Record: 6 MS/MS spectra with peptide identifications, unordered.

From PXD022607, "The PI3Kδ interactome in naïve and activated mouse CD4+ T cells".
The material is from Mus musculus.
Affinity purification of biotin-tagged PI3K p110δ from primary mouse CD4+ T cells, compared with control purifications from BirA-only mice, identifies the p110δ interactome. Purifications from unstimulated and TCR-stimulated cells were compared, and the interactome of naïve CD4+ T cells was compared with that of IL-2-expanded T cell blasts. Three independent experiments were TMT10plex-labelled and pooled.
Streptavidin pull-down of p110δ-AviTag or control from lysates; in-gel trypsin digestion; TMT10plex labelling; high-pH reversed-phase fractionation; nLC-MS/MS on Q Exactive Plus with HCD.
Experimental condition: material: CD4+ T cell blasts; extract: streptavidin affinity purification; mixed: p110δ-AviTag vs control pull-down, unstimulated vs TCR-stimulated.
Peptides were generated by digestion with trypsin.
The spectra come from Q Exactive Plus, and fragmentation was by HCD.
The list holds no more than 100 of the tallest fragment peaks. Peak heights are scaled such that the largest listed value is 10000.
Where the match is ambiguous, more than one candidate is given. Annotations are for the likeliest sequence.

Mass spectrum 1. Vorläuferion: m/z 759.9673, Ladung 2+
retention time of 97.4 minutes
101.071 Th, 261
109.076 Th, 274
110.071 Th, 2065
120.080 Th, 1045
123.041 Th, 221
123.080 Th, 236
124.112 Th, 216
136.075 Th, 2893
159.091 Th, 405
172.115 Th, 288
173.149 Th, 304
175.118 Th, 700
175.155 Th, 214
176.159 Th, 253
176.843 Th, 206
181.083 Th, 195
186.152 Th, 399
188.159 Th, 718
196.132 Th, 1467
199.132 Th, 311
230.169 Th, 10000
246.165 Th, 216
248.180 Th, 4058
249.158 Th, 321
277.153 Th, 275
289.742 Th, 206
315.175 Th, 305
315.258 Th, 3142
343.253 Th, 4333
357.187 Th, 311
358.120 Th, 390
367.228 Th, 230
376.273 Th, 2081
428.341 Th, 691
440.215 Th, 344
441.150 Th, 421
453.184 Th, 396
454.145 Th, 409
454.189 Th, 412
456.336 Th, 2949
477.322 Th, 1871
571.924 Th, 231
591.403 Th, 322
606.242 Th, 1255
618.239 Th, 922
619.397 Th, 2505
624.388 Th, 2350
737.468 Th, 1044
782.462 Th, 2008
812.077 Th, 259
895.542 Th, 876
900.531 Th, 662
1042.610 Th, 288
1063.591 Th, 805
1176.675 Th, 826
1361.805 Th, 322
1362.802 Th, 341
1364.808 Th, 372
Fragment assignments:
ion	m/z
imm. F	120.080
imm. Y	136.075
intact tag	230.169
internal LY-CO	249.158
internal LY	277.153
a1+	315.258
b1+	343.253
y1+	376.273
a2+	428.341
internal LYY	440.215
b2+	456.336
y2+	477.322
a3+	591.403
b3+	619.397
y3+	624.388
y4+	737.468
b4+	782.462
b5+	895.542
y5+	900.531
b6+	1042.610
y6+	1063.591
y7+	1176.675
Leading candidate: (+229.16)-ILYYIFTK(+229.16)
Reliability: 0.99
Lower-ranked matches: nothing close
Chemical formula: C71[13C]8H121N11[15N]2O16 | Intensity explained: 68% | Protein's organism: Mus musculus

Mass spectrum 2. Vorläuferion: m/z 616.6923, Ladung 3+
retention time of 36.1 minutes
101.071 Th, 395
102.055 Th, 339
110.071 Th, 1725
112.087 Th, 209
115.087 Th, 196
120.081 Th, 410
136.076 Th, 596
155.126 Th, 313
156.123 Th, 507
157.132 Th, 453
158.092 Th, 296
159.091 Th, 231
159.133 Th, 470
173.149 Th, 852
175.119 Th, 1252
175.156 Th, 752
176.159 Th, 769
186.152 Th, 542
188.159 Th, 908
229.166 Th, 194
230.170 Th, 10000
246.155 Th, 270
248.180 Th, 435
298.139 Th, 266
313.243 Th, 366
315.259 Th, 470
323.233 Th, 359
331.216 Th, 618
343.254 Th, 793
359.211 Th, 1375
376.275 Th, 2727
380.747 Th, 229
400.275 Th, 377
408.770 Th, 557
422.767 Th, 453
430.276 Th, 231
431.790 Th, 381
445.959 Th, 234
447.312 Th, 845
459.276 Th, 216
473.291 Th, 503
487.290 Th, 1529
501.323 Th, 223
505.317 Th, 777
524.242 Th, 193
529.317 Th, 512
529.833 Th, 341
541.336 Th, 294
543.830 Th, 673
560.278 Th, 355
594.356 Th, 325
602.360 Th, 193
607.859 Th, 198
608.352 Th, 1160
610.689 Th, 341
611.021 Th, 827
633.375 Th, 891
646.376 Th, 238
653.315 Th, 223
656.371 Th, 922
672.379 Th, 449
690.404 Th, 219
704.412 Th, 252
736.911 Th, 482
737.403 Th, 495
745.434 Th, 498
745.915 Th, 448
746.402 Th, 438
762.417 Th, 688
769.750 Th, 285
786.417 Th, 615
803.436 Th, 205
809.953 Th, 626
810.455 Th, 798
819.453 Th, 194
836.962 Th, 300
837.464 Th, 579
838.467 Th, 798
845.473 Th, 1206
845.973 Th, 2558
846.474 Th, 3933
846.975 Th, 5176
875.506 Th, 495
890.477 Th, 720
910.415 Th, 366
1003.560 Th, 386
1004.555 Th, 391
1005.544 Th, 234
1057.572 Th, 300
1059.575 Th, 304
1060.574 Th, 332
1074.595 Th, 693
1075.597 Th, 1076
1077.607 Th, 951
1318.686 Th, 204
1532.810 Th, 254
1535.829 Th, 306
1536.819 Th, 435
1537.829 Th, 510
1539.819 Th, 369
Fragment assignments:
ion	m/z
imm. Q	101.071
imm. E	102.055
intact tag	230.170
a1+	331.216
b1+	359.211
y1+	376.275
b3++	422.767
a2+	459.276
b4++	487.290
y2+	505.317
b5++	543.830
b6++	608.352
precursor-H2O+++	610.689
precursor-NH3+++	611.021
y3+	633.375
b7++	672.379
y8++	745.434
y4+	762.417
y5+	875.506
Leading candidate: (+229.16)-EQK(+229.16)ELEQEK(+229.16)
Reliability: 0.99
Lower-ranked matches: nothing close
Chemical formula: C72[13C]12H141N16[15N]3O26 | Intensity explained: 34% | Protein's organism: Mus musculus

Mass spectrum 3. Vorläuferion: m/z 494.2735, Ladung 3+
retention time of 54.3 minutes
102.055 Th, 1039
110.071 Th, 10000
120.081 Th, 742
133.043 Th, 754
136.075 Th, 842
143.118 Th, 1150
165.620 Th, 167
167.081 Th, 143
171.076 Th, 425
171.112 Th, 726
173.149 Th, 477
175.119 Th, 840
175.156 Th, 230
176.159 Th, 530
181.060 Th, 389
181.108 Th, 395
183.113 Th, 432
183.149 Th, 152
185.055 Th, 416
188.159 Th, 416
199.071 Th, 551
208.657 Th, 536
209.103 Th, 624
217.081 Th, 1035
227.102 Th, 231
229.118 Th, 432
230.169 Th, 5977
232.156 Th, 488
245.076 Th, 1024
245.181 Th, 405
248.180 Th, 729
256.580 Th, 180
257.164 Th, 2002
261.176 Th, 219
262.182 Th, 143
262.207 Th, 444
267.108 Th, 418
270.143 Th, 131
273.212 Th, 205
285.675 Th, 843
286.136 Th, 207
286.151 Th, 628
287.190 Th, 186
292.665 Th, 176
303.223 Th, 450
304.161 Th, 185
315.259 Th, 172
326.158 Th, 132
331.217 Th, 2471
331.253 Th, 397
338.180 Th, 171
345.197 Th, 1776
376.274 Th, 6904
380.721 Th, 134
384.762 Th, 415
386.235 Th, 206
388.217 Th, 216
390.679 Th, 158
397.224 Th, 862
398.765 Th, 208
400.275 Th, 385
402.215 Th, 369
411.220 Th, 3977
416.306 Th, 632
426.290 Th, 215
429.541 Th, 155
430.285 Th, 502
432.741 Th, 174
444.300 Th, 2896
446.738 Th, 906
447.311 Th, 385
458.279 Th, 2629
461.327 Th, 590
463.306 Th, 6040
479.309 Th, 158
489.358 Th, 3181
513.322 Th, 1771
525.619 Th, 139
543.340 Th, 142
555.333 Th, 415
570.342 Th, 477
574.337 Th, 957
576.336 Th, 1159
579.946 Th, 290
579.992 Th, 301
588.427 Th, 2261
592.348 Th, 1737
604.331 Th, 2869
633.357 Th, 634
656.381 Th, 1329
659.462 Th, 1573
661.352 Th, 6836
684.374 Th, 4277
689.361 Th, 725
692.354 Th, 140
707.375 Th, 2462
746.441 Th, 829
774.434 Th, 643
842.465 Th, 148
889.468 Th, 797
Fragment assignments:
ion	m/z
imm. E	102.055
imm. C(cam)	133.043
intact tag	230.169
y2++	232.156
internal GLD	286.136
a1+	303.223
b1+	331.217
y1+	376.274
a2+	416.306
b2-H2O+	426.290
b2+	444.300
y2+	463.306
y3-H2O+	574.337
a3+	576.336
y3+	592.348
b3+	604.331
a4+	633.357
b4+	661.352
y4-H2O+	689.361
y4+	707.375
a5+	746.441
b5+	774.434
b6+	889.468
Leading candidate: (+229.16)-TLC(+57.02)GLDESK(+229.16)
Reliability: 0.99
Lower-ranked matches: nothing close
Chemical formula: C57[13C]8H111N13[15N]2O21S | Intensity explained: 44% | Protein's organism: Mus musculus

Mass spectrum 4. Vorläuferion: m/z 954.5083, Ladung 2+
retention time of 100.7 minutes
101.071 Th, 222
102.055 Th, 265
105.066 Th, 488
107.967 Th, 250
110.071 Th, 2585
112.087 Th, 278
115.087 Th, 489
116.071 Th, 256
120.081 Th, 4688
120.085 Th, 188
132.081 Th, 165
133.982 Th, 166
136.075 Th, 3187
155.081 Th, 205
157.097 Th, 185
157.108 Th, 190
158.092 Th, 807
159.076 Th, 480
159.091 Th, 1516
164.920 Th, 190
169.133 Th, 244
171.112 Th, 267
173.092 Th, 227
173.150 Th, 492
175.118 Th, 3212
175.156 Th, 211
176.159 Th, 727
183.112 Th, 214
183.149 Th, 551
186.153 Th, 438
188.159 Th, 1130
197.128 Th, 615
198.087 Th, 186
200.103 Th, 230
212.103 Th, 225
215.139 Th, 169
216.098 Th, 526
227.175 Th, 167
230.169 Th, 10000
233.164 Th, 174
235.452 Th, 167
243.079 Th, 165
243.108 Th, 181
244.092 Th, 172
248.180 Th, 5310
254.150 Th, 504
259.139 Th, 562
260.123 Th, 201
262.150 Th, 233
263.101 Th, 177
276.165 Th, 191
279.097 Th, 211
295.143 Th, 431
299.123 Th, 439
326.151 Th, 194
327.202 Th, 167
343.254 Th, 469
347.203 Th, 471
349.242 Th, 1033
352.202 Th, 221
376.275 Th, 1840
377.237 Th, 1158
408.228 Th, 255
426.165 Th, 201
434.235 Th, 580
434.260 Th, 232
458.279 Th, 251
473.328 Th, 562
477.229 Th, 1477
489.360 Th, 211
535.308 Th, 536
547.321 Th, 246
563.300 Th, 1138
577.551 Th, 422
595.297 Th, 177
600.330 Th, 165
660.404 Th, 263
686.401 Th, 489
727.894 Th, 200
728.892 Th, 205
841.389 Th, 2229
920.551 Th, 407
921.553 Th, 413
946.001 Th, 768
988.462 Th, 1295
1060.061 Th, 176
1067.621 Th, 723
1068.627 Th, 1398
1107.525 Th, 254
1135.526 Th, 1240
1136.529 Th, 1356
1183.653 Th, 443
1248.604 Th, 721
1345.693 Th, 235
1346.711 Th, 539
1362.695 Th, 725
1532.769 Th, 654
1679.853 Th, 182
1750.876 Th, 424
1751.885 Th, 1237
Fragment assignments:
ion	m/z
imm. E	102.055
imm. R-NH3	112.087
imm. F	120.081
imm. Y	136.075
y1-H2O+	157.108
y1-NH3+	158.092
y1+	175.118
intact tag	230.169
y2-NH3+	259.139
internal SAT	260.123
y2+	276.165
y3+	347.203
a1+	349.242
b1+	377.237
internal FFI	408.228
internal YDF	426.165
y4+	434.235
b2+	434.260
a3+	535.308
y5+	547.321
b3+	563.300
y6+	660.404
b5+	841.389
y8+	920.551
y8+ M+1	921.553
precursor-NH3++	946.001
b6+	988.462
y9+	1067.621
a7+	1107.525
b7+	1135.526
b7+ M+1	1136.529
b8+	1248.604
Leading candidate: (+229.16)-FGEYDFFIIISATR
Reliability: 0.99
Lower-ranked matches: nothing close
Chemical formula: C89[13C]4H135N18[15N]O24 | Intensity explained: 53%

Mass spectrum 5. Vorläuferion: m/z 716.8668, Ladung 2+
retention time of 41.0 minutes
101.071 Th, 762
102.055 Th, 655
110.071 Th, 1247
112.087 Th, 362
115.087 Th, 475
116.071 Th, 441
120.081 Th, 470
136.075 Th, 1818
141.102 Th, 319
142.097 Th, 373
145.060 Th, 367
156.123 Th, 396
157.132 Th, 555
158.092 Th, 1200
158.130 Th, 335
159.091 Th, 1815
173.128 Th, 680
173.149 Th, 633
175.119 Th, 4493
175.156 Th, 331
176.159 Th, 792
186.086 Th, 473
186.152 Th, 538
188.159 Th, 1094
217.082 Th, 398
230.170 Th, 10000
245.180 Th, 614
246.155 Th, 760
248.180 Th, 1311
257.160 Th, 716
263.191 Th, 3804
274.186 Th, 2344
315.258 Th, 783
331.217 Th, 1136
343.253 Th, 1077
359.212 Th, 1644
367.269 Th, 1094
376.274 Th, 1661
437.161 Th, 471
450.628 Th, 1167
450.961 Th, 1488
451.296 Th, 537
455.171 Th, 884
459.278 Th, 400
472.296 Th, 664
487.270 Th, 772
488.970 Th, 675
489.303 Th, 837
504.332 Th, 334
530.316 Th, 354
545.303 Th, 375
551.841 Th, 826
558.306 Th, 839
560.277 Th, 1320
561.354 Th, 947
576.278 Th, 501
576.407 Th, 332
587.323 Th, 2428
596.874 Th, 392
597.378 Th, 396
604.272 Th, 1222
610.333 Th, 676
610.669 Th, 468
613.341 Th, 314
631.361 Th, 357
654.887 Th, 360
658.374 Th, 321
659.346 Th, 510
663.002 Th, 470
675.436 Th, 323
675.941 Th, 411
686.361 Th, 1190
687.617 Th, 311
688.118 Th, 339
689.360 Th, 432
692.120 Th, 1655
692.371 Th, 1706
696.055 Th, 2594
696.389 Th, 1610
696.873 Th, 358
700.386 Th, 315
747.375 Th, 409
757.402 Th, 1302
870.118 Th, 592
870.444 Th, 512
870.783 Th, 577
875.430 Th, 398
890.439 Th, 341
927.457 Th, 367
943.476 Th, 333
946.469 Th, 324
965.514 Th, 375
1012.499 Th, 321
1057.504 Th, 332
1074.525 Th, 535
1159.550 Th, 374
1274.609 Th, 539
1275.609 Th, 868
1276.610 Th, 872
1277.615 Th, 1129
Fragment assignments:
ion	m/z
imm. Q	101.071
imm. E	102.055
imm. R-NH3	112.087
y1-NH3+	158.092
imm. W	159.091
y1+	175.119
intact tag	230.170
y2-NH3+	257.160
y2+	274.186
a1+	331.217
b1+	359.212
a2+	459.278
b2+	487.270
a3+	530.316
b3+	558.306
b4+	686.361
y6+	747.375
b5+	757.402
y7+	875.430
b6+	943.476
y8+	946.469
b7-H2O+	1012.499
y9-NH3+	1057.504
y9+	1074.525
b8+	1159.550
Leading candidate: (+229.16)-EQAQAWSEVR
Reliability: 0.99
Lower-ranked matches: nothing close
Chemical formula: C59[13C]4H98N17[15N]O20 | Intensity explained: 36% | Protein's organism: Mus musculus

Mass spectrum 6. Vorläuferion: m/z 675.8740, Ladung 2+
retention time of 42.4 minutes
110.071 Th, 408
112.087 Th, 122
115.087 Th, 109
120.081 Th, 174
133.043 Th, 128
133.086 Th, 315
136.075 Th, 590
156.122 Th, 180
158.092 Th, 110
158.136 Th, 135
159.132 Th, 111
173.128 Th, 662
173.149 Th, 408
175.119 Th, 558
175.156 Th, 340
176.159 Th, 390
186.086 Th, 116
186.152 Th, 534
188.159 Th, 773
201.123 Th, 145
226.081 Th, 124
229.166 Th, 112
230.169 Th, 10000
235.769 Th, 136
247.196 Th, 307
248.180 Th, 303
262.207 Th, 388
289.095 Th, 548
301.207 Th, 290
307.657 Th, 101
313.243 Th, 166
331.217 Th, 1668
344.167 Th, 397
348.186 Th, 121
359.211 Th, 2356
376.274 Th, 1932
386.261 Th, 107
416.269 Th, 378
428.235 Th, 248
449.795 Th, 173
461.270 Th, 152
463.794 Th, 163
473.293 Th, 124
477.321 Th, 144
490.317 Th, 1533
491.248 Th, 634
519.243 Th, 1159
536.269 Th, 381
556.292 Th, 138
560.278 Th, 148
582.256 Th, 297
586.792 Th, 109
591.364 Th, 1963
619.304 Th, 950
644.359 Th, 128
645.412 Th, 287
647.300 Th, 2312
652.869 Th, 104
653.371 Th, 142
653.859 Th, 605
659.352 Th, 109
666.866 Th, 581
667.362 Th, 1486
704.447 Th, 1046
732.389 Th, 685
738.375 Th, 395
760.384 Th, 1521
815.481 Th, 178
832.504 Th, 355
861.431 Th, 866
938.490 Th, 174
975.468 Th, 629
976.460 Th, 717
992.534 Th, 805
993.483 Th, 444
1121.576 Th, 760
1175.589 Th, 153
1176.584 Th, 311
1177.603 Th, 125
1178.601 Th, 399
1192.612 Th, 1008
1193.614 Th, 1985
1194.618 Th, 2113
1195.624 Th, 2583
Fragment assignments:
ion	m/z
imm. C(cam)	133.043
intact tag	230.169
a1+	331.217
b1+	359.211
y1+	376.274
y2-NH3+	473.293
y2+	490.317
a2+	491.248
b2+	519.243
y3+	591.364
a3+	619.304
b3+	647.300
precursor-H2O++	666.866
precursor-NH3++	667.362
y4+	704.447
a4+	732.389
b4+	760.384
y5-NH3+	815.481
y5+	832.504
b5+	861.431
b6+	975.468
y6+	992.534
Leading candidate: (+229.16)-EC(+57.02)QLTNK(+229.16)
Reliability: 0.99
Lower-ranked matches: nothing close
Chemical formula: C51[13C]8H101N13[15N]2O18S | Intensity explained: 58% | Protein's organism: Mus musculus